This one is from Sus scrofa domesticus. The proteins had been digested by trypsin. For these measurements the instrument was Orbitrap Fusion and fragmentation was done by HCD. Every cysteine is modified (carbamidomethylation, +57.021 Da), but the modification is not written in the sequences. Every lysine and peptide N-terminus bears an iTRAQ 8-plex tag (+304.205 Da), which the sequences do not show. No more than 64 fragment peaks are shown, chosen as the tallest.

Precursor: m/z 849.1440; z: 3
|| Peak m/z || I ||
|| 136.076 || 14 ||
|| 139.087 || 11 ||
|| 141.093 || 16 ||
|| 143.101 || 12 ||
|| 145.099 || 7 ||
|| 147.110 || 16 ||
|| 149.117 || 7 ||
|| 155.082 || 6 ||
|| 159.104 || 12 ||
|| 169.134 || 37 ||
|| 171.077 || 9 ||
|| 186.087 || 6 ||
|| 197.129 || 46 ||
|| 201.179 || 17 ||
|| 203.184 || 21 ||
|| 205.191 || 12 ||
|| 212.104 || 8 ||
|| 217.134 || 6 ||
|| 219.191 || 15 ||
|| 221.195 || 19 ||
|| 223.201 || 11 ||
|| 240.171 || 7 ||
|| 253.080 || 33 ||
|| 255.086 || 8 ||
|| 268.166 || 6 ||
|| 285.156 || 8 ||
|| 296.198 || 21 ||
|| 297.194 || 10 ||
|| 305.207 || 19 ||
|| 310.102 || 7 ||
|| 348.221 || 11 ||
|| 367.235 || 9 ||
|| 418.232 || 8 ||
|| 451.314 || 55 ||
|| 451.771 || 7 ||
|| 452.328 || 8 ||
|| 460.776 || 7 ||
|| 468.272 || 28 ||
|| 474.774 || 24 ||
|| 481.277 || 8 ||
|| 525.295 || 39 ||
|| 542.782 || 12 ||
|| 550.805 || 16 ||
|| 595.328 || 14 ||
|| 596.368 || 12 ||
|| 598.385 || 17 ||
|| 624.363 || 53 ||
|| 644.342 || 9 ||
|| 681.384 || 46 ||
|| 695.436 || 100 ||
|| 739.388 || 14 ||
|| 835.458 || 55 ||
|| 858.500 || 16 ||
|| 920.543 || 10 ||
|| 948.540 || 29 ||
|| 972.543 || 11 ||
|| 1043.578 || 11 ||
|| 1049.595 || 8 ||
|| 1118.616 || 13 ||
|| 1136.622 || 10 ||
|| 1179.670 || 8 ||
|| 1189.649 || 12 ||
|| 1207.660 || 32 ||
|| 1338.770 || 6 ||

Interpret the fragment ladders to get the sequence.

Converting the precursor at m/z 849.1440 (3+) to neutral mass gives 2544.410 Da.

y series read C-terminus first; origin at water plus a proton (19.018):
y1 451.314: +432.296 = K(+304.21)
y2 598.385: +147.071 = F
y3 695.436: +97.051 = P
y4 858.500: +163.064 = Y
y5 972.543: +114.043 = N
y6 1043.578: +71.035 = A
y? 1338.770: +295.192 = residues left unassigned
Gap from the last y ion to MH+: 1206.65 = residues left unassigned

The b series goes from the N-terminus, and its starting value is a proton (1.007):
b1 468.272: +467.265 = Y with the terminal +304.21
b2 525.295: +57.023 = G
b3 624.363: +99.068 = V
b4 681.384: +57.021 = G
b6 835.458: +154.074 = possibly G + P
b7 948.540: +113.082 = L/I
b8 1049.595: +101.055 = T
b9 1136.622: +87.027 = S
b10 1207.660: +71.038 = A

These steps get as far as YGVG<gap 154.074>LTSA<gap 295.192>ANYPFK, leaving the gaps open. L stands for leucine or isoleucine, which have the same mass.

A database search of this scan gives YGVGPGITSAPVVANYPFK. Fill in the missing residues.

The gap of 154.074 is PG, calculated 154.074.
The gap of 295.192 is PVV, calculated 295.190.
The peptide's calculated mass is 2544.420 Da.

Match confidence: near certain, 99%
Matched peaks: 136.076: imm(Y) | 155.082: int(GP) | 169.134: int(PV-CO) | 186.087: int(AN) | 197.129: int(PV) | 212.104: int(GPG) | 268.166: int(PGI) | 285.156: int(VAN) | 296.198: int(PVV) | 348.221: y3++ | 367.235: int(APVV) | 451.314: y1+ | 468.272: b1+ | 481.277: int(PVVAN) | 525.295: b2+ | 596.368: a3+ | 598.385: y2+ | 624.363: b3+ | 644.342: int(PVVANY) | 681.384: b4+ | 695.436: y3+ | 835.458: b6+ | 858.500: y4+ | 920.543: a7+ | 948.540: b7+ | 972.543: y5+ | 1043.578: y6+ | 1049.595: b8+ | 1118.616: b9-H2O+ | 1136.622: b9+ | 1179.670: a10+ | 1189.649: b10-H2O+ | 1207.660: b10+ | 1338.770: y9+